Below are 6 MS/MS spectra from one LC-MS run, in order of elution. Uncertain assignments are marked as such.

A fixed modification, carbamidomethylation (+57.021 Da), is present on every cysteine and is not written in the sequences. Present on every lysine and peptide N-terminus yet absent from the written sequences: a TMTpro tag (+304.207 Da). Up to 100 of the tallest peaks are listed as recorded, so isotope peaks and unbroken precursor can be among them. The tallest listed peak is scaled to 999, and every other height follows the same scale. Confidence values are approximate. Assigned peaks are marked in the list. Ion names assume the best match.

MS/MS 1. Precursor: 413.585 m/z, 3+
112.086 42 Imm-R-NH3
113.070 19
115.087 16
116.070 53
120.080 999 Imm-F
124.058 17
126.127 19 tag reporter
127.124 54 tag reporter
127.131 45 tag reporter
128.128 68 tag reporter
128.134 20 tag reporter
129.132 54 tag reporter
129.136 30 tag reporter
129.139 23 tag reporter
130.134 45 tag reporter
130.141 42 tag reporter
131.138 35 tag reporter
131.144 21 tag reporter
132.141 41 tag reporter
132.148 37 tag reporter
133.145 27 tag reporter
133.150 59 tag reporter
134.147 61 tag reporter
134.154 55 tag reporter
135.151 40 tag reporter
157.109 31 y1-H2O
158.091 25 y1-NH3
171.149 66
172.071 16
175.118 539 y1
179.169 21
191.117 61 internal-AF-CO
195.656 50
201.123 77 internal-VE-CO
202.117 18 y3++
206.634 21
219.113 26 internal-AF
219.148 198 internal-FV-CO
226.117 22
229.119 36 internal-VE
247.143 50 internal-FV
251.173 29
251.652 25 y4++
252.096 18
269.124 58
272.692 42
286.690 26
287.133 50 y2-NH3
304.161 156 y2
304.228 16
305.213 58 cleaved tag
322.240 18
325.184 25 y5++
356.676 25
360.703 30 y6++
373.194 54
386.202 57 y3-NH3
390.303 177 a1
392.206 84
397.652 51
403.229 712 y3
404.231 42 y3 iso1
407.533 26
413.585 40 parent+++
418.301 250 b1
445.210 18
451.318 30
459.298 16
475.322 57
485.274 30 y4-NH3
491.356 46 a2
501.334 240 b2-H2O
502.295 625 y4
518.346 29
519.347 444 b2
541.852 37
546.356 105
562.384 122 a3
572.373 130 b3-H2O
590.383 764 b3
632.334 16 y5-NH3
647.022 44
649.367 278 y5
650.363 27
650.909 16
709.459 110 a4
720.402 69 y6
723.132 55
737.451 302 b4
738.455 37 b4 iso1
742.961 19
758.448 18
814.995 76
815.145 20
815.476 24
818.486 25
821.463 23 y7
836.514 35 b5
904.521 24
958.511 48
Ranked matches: {"ITAFVVER": "very high"}
Elemental formula: C51[13C]7H96N12[15N]2O15
Intensity explained: 84%
Precursor neutral mass: 1237.733 Da
Order taken from the database: none

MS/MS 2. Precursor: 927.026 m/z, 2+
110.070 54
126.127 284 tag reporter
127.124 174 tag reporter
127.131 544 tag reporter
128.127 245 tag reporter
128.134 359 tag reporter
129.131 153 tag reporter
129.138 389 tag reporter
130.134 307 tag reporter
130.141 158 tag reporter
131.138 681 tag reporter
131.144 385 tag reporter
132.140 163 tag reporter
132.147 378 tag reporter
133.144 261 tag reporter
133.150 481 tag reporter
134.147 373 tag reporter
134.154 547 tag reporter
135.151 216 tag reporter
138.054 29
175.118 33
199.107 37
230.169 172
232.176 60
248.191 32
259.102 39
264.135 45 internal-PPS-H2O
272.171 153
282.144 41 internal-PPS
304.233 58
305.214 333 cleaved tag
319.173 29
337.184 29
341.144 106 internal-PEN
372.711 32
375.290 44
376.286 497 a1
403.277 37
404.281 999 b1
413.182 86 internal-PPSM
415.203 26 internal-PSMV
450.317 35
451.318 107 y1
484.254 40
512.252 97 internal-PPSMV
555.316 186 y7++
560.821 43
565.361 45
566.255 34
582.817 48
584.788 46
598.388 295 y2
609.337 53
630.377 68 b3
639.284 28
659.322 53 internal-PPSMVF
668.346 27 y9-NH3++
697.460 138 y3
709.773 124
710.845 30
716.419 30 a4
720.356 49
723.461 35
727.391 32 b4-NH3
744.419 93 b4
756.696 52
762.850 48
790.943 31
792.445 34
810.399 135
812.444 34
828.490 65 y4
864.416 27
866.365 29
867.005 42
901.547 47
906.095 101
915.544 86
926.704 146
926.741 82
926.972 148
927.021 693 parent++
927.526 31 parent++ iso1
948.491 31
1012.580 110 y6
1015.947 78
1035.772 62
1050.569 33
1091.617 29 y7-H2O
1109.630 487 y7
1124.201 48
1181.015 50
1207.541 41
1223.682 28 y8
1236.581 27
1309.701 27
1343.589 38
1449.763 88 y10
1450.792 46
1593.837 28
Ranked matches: {"VPENPPSMVFK": "very high"}
Elemental formula: C73[13C]14H139N15[15N]4O22S
Intensity explained: 78%
Precursor neutral mass: 1852.037 Da
Order taken from the database: P2-E3, P6-S7

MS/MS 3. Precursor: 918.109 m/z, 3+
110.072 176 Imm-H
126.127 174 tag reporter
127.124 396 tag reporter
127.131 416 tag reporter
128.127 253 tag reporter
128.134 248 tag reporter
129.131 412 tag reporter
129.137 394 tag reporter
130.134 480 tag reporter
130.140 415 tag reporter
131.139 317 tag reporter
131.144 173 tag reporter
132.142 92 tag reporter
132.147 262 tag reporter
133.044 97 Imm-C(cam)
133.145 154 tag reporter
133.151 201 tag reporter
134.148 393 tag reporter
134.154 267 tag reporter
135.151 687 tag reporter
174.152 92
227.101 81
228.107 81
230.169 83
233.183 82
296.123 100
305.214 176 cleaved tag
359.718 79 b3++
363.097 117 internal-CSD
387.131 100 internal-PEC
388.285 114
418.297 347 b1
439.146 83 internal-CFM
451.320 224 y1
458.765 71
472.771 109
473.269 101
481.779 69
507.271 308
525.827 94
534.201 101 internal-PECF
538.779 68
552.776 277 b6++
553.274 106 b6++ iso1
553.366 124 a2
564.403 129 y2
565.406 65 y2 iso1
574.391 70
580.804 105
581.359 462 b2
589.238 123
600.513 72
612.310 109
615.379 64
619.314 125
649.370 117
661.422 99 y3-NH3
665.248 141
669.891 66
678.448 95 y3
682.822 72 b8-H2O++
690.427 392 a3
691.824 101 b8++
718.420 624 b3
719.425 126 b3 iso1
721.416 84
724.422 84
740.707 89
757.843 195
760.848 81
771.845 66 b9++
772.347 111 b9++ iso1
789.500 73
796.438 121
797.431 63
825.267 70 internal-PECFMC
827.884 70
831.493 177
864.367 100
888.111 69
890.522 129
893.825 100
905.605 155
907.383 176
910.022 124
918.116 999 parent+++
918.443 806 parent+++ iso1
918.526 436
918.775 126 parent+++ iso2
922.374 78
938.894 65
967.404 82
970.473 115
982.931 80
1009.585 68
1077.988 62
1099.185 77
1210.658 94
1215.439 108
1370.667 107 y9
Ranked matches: {"LYHPECFMCSDCGLNLK": "very high"}
Elemental formula: C107[13C]14H188N26[15N]4O34S4
Intensity explained: 69%
Precursor neutral mass: 2751.305 Da
Order taken from the database: P4-C6, F7-M8, S10-L14

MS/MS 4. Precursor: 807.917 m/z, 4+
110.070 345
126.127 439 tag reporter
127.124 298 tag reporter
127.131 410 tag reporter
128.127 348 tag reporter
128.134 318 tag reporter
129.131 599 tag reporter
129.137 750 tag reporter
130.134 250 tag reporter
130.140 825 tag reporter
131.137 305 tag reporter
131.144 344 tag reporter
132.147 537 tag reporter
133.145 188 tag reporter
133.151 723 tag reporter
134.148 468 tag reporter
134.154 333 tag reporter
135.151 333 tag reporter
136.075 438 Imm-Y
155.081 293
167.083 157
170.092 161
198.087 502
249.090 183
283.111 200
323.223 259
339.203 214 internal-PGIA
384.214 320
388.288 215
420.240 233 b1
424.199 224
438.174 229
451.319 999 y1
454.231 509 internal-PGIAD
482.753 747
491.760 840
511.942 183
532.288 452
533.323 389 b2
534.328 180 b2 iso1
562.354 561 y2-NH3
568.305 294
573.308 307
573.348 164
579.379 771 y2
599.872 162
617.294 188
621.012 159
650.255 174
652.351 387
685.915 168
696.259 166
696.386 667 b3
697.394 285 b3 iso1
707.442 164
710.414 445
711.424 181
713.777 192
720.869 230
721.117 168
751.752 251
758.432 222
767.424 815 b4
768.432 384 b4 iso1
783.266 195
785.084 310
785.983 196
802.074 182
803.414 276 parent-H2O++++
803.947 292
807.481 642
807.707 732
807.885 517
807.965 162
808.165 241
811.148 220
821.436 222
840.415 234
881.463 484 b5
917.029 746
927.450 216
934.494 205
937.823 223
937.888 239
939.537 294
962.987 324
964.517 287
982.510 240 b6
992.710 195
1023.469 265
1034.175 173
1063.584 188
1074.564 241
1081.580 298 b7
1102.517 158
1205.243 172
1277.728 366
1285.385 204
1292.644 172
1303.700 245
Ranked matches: {"DLYANTVLSGGSTM(+15.99)YPGIADRM(+15.99)QK": "moderate", "DLYANTVLSGGSTM(+15.99)YP(+15.99)GIADRMQK": "very low"}
Precursor neutral mass: 3227.639 Da

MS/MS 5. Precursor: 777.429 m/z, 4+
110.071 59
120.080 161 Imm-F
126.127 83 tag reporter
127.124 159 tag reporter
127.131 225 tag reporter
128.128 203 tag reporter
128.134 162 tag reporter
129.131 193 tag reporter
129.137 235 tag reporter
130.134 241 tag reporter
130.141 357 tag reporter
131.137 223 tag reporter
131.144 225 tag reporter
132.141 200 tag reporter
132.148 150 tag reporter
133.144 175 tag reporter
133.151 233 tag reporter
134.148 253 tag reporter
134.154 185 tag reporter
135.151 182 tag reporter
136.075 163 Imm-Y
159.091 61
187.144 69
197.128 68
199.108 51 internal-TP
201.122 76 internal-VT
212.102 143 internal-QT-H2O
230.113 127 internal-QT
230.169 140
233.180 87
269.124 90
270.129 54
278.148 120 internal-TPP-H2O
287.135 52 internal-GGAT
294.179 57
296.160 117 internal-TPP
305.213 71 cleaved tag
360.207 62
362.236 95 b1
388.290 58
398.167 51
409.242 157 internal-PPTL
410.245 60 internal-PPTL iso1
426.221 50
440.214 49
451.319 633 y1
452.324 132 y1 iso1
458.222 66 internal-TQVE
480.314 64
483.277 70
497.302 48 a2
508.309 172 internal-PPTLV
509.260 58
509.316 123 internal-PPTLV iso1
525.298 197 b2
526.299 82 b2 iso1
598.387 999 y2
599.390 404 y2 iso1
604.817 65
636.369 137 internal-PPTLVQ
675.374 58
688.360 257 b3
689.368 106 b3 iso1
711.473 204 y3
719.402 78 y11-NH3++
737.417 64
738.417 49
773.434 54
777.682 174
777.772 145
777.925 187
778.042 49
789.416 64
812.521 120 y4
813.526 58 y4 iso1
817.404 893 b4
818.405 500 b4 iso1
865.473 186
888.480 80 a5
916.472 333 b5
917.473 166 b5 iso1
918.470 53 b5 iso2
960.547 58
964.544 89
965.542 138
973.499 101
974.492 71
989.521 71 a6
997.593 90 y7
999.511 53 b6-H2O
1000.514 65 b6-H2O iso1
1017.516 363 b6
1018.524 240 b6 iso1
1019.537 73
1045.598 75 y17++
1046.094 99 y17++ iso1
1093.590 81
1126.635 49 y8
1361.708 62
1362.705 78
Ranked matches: {"GYYEVTPPTLVQTQVEGGATLFK": "very high"}
Elemental formula: C131[13C]14H226N28[15N]4O42
Intensity explained: 80%
Precursor neutral mass: 3105.687 Da
Order taken from the database: P7-V15, G17-A19

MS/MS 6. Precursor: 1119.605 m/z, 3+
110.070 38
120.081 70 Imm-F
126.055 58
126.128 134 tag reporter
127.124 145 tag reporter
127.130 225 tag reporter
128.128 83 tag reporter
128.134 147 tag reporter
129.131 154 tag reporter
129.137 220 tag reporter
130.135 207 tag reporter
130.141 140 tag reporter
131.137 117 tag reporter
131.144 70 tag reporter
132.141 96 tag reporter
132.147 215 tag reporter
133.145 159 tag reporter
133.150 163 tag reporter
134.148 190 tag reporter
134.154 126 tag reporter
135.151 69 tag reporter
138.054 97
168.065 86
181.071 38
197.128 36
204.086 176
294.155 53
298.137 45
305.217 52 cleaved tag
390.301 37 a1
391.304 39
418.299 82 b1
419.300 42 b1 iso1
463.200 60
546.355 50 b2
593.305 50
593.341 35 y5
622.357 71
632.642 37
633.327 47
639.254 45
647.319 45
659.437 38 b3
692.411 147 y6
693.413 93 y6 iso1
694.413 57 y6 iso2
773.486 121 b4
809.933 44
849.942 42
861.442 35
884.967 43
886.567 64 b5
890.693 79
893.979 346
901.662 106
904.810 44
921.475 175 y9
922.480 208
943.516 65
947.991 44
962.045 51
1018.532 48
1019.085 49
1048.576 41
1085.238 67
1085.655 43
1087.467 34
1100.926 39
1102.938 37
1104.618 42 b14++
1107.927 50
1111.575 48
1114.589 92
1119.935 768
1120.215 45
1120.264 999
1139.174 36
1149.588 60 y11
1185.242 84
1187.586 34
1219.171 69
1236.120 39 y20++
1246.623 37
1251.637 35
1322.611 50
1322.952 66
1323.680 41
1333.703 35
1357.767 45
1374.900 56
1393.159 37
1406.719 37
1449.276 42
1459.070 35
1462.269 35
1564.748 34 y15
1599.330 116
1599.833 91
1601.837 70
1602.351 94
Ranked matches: {"LQLNIVEMKDENATLDGGDVLFTGR": "high"}
Elemental formula: C134[13C]14H244N34[15N]4O47S
Intensity explained: 41%
Precursor neutral mass: 3355.793 Da
Order taken from the database: V6-D10, E11-T14, L15-D16, G17-D19, L21-R25

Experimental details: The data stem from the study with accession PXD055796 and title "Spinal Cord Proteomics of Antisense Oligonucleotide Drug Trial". The sample analysed here came from Homo sapiens. Post-mortem spinal cord tissue from C9orf72 ALS patients treated with the antisense oligonucleotide BIIB078, untreated C9orf72 ALS cases and controls was profiled by global proteomics to assess target engagement and proteome changes. Samples were TMT-multiplexed in two batches, each fractionated offline by high-pH reversed-phase chromatography. Urea lysis, LysC/trypsin digestion, HLB desalting, TMT labelling with a pooled internal standard per batch, high-pH reversed-phase offline fractionation, nano C18 180-min gradient, data-dependent HCD MS/MS on Orbitrap Astral. Recorded for this sample: run type: fraction series; material: spinal cord tissue; extract: high-pH reversed-phase peptide fraction; fraction: 05. The digestion used trypsin. MS2 spectra: HCD, acquired on Orbitrap Astral.